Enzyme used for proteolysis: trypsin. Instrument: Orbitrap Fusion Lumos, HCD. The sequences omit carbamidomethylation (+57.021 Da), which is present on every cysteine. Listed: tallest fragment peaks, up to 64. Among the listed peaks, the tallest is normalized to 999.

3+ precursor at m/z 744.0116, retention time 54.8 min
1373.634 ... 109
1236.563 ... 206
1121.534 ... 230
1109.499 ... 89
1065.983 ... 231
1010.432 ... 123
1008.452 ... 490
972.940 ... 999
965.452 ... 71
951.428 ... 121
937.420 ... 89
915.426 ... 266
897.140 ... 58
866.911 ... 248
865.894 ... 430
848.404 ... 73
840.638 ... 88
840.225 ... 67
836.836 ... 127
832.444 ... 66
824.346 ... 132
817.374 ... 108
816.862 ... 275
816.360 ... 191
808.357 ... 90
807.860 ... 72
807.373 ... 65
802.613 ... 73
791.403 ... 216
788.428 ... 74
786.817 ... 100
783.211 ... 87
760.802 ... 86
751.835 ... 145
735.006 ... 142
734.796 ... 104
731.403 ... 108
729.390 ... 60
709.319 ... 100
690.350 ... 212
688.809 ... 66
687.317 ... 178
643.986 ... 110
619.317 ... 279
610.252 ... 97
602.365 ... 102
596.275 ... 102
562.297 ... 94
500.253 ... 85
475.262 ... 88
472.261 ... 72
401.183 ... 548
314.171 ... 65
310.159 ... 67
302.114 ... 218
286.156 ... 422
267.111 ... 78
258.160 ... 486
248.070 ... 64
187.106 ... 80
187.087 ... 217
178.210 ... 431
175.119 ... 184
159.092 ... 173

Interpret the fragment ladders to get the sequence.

The precursor ion at m/z 744.0116 carries charge 3+, so its neutral mass is 2229.013 Da.

Reading the y ions from the C-terminus, with water plus a proton (19.018) as the start:
y1 175.119: +156.101 = R
y(n) 475.262: +300.143 = an unread stretch
y(n) 562.297: +87.035 = S
y(n) 619.317: +57.020 = G
y(n) 690.350: +71.033 = A
y(n) 791.403: +101.053 = T
y(n) 951.428: +160.025 = C(+57.02)
y(n) 1008.452: +57.024 = G
y(n) 1121.534: +113.082 = L/I
y(n) 1236.563: +115.029 = D
y(n) 1373.634: +137.071 = H
From the last y ion up to MH+: 856.39 = an unread stretch

b ladder as read from the N-terminus, with a proton (1.007) as the base:
b2 286.156: +285.149 = tentatively E + R, or V + W, order unknown
b3 401.183: +115.027 = D
b4 500.253: +99.070 = V
b(n) 1109.499: +609.246 = an unread stretch

Between the cleavages of b 500.253 and y 1373.634, by the precursor mass: 357.14 = an unread stretch

Reading, N- to C-terminus: [gap 285.149]DV[gap 357.14]HDLGCTAGS[gap 300.143]R (unresolved stretches are given as masses). I and L are not distinguished.

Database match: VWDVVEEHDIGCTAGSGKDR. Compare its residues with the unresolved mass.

VW accounts for the 285.149 gap (calc. 285.148).
VEE accounts for the 357.14 gap (calc. 357.154).
GKD accounts for the 300.143 gap (calc. 300.143).
Its calculated mass is 2229.012 Da, and the precursor gives 2229.013.

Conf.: 99%
Peak annotations: y18++ at 972.940, b3 at 401.183, y10 at 1008.452, a2 at 258.160, y16++ at 865.894, b2 at 286.156, y6 at 619.317, y15++ 13C at 816.862, y17++ at 915.426, y19++ at 1065.983, y11 at 1121.534, internal WD at 302.114, y8 at 791.403, y7 at 690.350, y12 at 1236.563, y15++ at 816.360, y1 at 175.119, y13++ at 687.317, imm(W) at 159.092, y14++ at 751.835, y9 at 951.428, y13 at 1373.634, y5 at 562.297, b9 at 1109.499, y4 at 475.262, b4 at 500.253, internal EH at 267.111, y6++ at 310.159, internal DVV at 314.171